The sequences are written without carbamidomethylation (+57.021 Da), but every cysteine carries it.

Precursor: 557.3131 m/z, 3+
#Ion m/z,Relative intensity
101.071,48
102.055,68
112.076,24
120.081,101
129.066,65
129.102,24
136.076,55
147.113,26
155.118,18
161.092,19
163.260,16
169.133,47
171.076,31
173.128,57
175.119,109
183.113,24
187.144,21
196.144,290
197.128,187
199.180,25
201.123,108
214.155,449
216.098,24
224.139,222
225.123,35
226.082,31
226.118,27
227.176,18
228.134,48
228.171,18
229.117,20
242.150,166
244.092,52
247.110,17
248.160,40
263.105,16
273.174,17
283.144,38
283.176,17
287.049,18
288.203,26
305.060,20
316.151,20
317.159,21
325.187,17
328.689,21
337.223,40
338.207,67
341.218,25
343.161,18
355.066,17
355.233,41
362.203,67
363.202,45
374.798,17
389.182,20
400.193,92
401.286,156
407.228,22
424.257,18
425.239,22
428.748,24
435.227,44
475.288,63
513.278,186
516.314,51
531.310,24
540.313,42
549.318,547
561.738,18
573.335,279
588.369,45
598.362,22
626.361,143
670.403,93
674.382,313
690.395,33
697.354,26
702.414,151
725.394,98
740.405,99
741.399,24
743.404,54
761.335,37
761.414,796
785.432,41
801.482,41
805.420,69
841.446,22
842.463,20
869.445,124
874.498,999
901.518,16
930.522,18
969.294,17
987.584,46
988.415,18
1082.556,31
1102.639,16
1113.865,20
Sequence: RQDLINEVNLLNTK
Reliability: 90%
Other possibilities: none found
PTMs: none; Explained intensity: 17%; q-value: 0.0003; Protein's organism: Mycobacterium tuberculosis
Identified fragments: 101.07 = Q immonium, 102.06 = E immonium, 129.10 = y1-H2O+, 147.11 = y1+, 248.16 = y2+, 362.20 = y3+, 400.19 = b3+, 435.23 = b7++, 475.29 = y4+, 513.28 = b4+, 588.37 = y5+, 598.36 = a5+, 626.36 = b5+, 702.41 = y6+, 740.41 = b6+, 801.48 = y7+, 841.45 = a7+, 869.45 = b7+, 930.52 = y8+, 1082.56 = b9+

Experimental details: Organisms in this study: Homo sapiens and Mycobacterium tuberculosis H37Rv. Sample conditions: material: exhaled breath condensate; extract: total protein, trypsin digest. Digestion of the proteins employed trypsin. For these measurements the instrument was Q Exactive HF-X.